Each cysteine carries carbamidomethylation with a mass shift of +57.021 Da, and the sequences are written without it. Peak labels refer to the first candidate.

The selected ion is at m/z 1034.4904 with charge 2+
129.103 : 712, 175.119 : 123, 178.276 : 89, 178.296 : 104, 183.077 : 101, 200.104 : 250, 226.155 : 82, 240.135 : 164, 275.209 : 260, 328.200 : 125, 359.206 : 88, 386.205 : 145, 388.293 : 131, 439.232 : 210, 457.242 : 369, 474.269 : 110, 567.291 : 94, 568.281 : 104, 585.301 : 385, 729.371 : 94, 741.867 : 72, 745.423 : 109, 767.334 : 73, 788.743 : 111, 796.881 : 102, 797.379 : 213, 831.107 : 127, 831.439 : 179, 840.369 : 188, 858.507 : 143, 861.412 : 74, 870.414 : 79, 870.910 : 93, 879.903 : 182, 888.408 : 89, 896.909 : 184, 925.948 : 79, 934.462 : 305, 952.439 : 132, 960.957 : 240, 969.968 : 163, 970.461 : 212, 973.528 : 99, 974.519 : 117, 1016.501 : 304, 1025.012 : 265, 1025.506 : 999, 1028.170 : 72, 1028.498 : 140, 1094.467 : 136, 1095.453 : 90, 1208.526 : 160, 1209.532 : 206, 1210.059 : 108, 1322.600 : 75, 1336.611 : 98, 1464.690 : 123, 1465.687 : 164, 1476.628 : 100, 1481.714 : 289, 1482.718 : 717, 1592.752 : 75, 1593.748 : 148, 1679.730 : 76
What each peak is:
mz,ion
1476.628,b13
767.334,b14²⁺ +G
879.903,b16²⁺ +PK
129.103,y1-H2O
970.461,b9-H2O
870.910,b16-H2O²⁺
952.439,b17-H2O²⁺
Ranking:
1) SFATSSHRNTEEEGPKYK - 0.60
2) anything else - 0.40

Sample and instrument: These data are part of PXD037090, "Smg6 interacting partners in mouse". The specimen is from Mus musculus. Proteolytic enzyme: trypsin. Fragmentation: HCD; instrument: LTQ Orbitrap Elite.